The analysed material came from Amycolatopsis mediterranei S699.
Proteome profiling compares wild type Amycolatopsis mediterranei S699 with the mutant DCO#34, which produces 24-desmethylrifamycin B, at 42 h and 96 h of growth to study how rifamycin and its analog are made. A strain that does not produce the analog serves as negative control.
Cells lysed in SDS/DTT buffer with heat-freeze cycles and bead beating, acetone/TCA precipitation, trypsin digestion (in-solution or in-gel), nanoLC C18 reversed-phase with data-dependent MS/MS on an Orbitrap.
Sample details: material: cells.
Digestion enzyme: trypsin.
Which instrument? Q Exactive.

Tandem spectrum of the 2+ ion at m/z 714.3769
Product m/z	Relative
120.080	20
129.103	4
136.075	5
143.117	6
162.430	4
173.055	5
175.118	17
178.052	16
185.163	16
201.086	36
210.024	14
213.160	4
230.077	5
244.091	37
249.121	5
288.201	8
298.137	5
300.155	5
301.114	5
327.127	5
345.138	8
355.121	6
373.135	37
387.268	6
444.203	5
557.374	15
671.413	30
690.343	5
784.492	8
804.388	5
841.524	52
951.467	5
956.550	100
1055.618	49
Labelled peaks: 175.118: y1 +R | 288.201: y2 +L | 387.268: y3 +V | 557.374: y5 +GL | 671.413: y6 +N | 784.492: y7 +L | 841.524: y8 +G | 956.550: y9 +D | 1055.618: y10 +V | 173.055: b2 +GD | 244.091: b3 +A | 373.135: b4 +E | 355.121: b4-H2O | 345.138: a4 | 185.163: int. LV-CO | 201.086: int. AE | 213.160: int. LV | 300.155: int. AEV
Plausible peptides: {"GDAEVDGLNGLVLR": "99%"}
Formula: C60H102N18O22; Calculated mass: 1426.7416 Da; Precursor error: -1.7 ppm; Matched intensity: 79%; Bonds covered: 11 of 13; Protein: Glutamate dehydrogenase (RAM_35035, A0A9R0UC81); Protein positions: 682-695; Observed mass: 1426.739 Da; Order taken from the database: G1-D2, G10-L11